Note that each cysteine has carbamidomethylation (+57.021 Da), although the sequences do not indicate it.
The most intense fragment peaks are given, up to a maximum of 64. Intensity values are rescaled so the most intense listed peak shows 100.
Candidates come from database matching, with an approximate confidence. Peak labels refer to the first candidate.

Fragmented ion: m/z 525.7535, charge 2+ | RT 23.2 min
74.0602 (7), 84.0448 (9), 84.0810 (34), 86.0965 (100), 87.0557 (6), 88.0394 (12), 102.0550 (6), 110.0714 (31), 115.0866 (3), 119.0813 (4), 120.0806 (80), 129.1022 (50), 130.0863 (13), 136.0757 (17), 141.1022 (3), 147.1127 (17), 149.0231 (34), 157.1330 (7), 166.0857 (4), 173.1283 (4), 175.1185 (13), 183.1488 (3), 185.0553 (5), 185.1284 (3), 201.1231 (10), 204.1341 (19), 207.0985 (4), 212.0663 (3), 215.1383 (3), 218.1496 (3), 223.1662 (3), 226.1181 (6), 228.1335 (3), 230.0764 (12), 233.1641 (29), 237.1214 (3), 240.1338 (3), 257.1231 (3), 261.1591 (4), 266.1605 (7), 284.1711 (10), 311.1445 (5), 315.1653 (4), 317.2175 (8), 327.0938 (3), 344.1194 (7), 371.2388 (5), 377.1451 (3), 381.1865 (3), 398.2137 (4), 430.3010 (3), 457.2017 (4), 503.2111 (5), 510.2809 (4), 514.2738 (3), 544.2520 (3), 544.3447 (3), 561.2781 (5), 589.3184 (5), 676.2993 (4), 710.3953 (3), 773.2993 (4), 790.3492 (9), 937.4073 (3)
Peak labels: y1 = 147.1127, y2 = 284.1711, y3 = 398.2137, y4 = 561.2781, y5 = 676.2993, y6 = 790.3492, y7 = 937.4073, b2 = 261.1591, y1-H2O = 129.1022, y1-NH3 = 130.0863, y2-H2O = 266.1605, y3-NH3 = 381.1865, y4-NH3 = 544.2520, a2 = 233.1641, int ND = 230.0764, int FND = 377.1451, imm K-NH3 = 84.0810, imm L/I = 86.0965, imm N = 87.0557, imm D = 88.0394, imm H = 110.0714, imm F = 120.0806, imm Y = 136.0757
Top candidate: LFNDYNHK
P(correct): 99%
Not ruled out: -
Chemical formula: C48H67N13O14; Precursor mass error: -0.6 ppm; Matched intensity: 66%; Backbone bonds with an ion: 7 of 7; Order not shown by the fragments: none

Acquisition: The biological source of the sample is Schistosoma mansoni. The study maps the proteins of the esophagus and gut of adult Schistosoma mansoni to find vaccine candidates targeted by protective immunity. Dissected esophageal fragments and male heads were compared by shotgun proteomics with the posterior third of the male body, used as a reference proteome for relative quantification. Conditions of this sample: material: male head; time: adult, 45 days after mouse infection; sex: male. The protease used was trypsin.